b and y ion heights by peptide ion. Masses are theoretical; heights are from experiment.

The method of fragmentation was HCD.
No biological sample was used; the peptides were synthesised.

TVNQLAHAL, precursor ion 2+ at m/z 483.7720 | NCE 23
132.102|2 <y1>, 201.123|42 <b2>, 203.139|2 <y2>, 315.166|5 <b3>, 340.198|10 <y3>
382.706|2 <b7^2>, 383.714|17 <y7^2>, 411.235|12 <y4>, 418.225|3 <b8^2>, 433.248|5 <y8^2>
443.225|3 <b4>, 524.319|14 <y5>, 556.309|2 <b5>, 627.346|1 <b6>, 652.378|9 <y6>
764.405|1 <b7>, 766.421|100 <y7>, 835.442|2 <b8>, 865.489|2 <y8>

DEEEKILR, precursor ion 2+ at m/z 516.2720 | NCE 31
175.119|100 <y1>, 245.077|84 <b2>, 288.203|42 <y2>, 374.119|29 <b3>, 394.237|31 <y6^2>
401.287|35 <y3>, 458.759|55 <y7^2>, 529.382|45 <y4>, 658.425|63 <y5>, 787.467|72 <y6>

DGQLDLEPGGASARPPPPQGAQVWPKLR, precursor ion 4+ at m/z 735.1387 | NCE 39
173.056|55 <b2>, 175.119|40 <y1>, 257.179|4 <y4^2>, 288.203|7 <y2>, 301.114|100 <b3>
350.219|5 <y5^2>, 414.198|15 <b4>, 416.298|6 <y3>, 463.782|2 <y7^2>, 499.301|3 <y8^2>
513.351|69 <y4>, 527.811|3 <y9^2>, 529.225|8 <b5>, 640.367|4 <y11^2>, 642.309|4 <b6>
688.893|12 <y12^2>, 699.430|48 <y5>, 723.068|7 <y21^3>, 737.420|4 <y13^2>, 771.352|2 <b7>
785.946|10 <y14^2>, 798.498|27 <y6>, 863.997|3 <y15^2>, 899.515|7 <y16^2>, 926.557|16 <y7>
943.031|16 <y17^2>, 978.550|6 <y18^2>, 997.594|5 <y8>, 1007.061|17 <y19^2>, 1035.571|37 <y20^2>
1054.616|27 <y9>, 1084.098|68 <y21^2>, 1182.674|9 <y10>, 1262.675|5 <y24^2>, 1279.727|16 <y11>
1376.780|7 <y12>, 1473.833|3 <y13>, 1570.885|12 <y14>

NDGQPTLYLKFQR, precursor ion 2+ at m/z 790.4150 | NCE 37
175.119|13 <y1>, 230.077|69 <b2>, 287.099|23 <b3>, 303.178|6 <y2>, 415.157|5 <b4>
427.748|2 <y6^2>, 450.246|17 <y3>, 484.290|3 <y7^2>, 512.210|1 <b5>, 534.814|3 <y8^2>
578.341|18 <y4>, 583.340|10 <y9^2>, 613.258|1 <b6>, 691.425|21 <y5>, 854.488|32 <y6>
889.405|1 <b8>, 967.572|16 <y7>, 1068.620|14 <y8>, 1165.673|100 <y9>, 1293.731|1 <y10>
1350.753|3 <y11>, 1465.780|1 <y12>

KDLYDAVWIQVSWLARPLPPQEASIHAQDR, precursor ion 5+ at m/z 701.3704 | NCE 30
175.119|33 <y1>, 313.654|16 <y5^2>, 357.213|5 <b3>, 413.712|5 <y7^2>, 418.204|5 <y3>
449.230|4 <y8^2>, 450.225|4 <y12^3>, 489.242|18 <y4>, 496.248|15 <b8^2>, 520.277|7 <b4>
552.790|11 <b9^2>, 572.304|11 <y15^3>, 595.983|9 <y16^3>, 616.819|14 <b10^2>, 626.300|43 <y5>
626.307|43 <y11^2>, 633.678|13 <y17^3>, 635.304|11 <b5>, 666.353|7 <b11^2>, 674.834|54 <y12^2>
695.704|100 <y18^3>, 706.341|31 <b6>, 724.715|77 <y19^3>, 731.376|8 <y13^2>, 739.385|12 <y6>
757.738|38 <y20^3>, 779.902|7 <y14^2>, 800.424|38 <y21^3>, 805.409|75 <b7>, 826.417|20 <y7>
838.119|18 <y22^3>, 857.953|8 <y15^2>, 893.471|18 <y16^2>, 897.454|18 <y8>, 950.013|17 <y17^2>
991.488|38 <b8>, 1026.496|11 <y9>, 1043.053|11 <y18^2>, 1086.569|15 <y19^2>, 1104.572|15 <b9>
1136.103|11 <y20^2>, 1232.631|11 <b10>, 1256.675|12 <y22^2>

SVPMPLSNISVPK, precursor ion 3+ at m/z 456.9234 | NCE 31
147.113|10 <y1>, 187.108|40 <b2>, 244.166|100 <y2>, 272.179|4 <y5^2>, 343.234|10 <y3>
430.266|36 <y4>, 477.785|48 <y9^2>, 543.350|7 <y5>, 591.831|2 <y11^2>, 744.425|7 <y7>
857.509|9 <y8>, 954.562|82 <y9>, 1085.602|3 <y10>

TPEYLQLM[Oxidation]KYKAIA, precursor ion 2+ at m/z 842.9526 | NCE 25
199.108|2 <b2>, 328.150|7 <b3>, 402.271|6 <y4>, 491.214|4 <b4>, 565.334|3 <y5>
604.298|5 <b5>, 679.381|4 <y11^2>, 706.368|26 <b11^2>, 732.356|7 <b6>, 741.887|52 <b12^2>
743.902|2 <y12^2>, 792.429|6 <y13^2>, 798.429|100 <b13^2>, 840.465|4 <y7>, 845.440|4 <b7>
953.549|4 <y8>, 1081.607|4 <y9>, 1120.571|3 <b9>, 1194.692|4 <y10>, 1283.634|4 <b10>

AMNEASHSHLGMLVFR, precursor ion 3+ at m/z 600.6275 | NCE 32
175.119|34 <y1>, 203.085|19 <b2>, 317.128|5 <b3>, 322.187|8 <y2>, 421.256|8 <y3>
446.170|4 <b4>, 483.198|12 <b9^2>, 486.776|5 <y8^2>, 530.292|9 <y9^2>, 534.340|13 <y4>
598.821|18 <y10^2>, 642.338|22 <y11^2>, 665.380|8 <y5>, 677.856|46 <y12^2>, 690.313|4 <b13^2>
722.402|67 <y6>, 742.377|27 <y13^2>, 799.399|100 <y14^2>, 835.486|30 <y7>, 864.919|5 <y15^2>
972.545|29 <y8>, 1059.577|29 <y9>

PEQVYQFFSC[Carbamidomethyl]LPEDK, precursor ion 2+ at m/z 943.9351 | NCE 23
147.113|5 <y1>, 227.103|8 <b2>, 262.140|9 <y2>, 355.161|36 <b3>, 454.230|49 <b4>
488.235|100 <y4>, 617.293|23 <b5>, 745.352|16 <b6>, 830.887|9 <y13^2>, 848.382|41 <y7>
892.420|25 <b7>, 995.450|31 <y8>, 1039.488|7 <b8>, 1142.519|42 <y9>, 1270.577|20 <y10>
1399.635|31 <b11>, 1433.641|37 <y11>, 1532.709|17 <y12>

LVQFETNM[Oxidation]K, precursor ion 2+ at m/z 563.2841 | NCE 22
147.113|3 <y1>, 213.160|56 <b2>, 294.148|3 <y2>, 319.644|1 <y5^2>, 341.218|38 <b3>
408.191|9 <y3>, 457.208|100 <y7^2>, 488.287|6 <b4>, 506.742|16 <y8^2>, 509.239|18 <y4>
617.329|5 <b5>, 638.281|22 <y5>, 718.377|2 <b6>, 785.350|64 <y6>, 913.408|75 <y7>
979.455|1 <b8>, 1012.477|4 <y8>

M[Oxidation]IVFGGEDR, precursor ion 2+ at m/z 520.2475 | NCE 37
175.119|35 <y1>, 261.127|34 <b2>, 290.146|22 <y2>, 360.195|31 <b3>, 476.210|7 <y4>
533.231|46 <y5>, 680.300|100 <y6>, 779.368|88 <y7>, 892.452|9 <y8>

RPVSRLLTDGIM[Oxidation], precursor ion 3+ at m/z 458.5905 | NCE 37
166.053|97 <y1>, 279.137|2 <y2>, 298.685|7 <b5^2>, 353.230|3 <b3>, 411.769|4 <b7^2>
462.293|6 <b8^2>, 519.806|98 <b9^2>, 548.317|100 <b10^2>, 604.859|6 <b11^2>, 1095.627|4 <b10>

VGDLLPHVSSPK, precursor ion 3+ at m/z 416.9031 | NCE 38
147.113|10 <y1>, 157.097|15 <b2>, 244.166|52 <y2>, 272.124|10 <b3>, 327.682|38 <y6^2>
331.198|18 <y3>, 376.208|40 <y7^2>, 385.208|1 <b4>, 418.230|37 <y4>, 517.298|53 <y5>
654.357|34 <y6>, 732.404|3 <b7>, 751.410|100 <y7>, 864.494|5 <y8>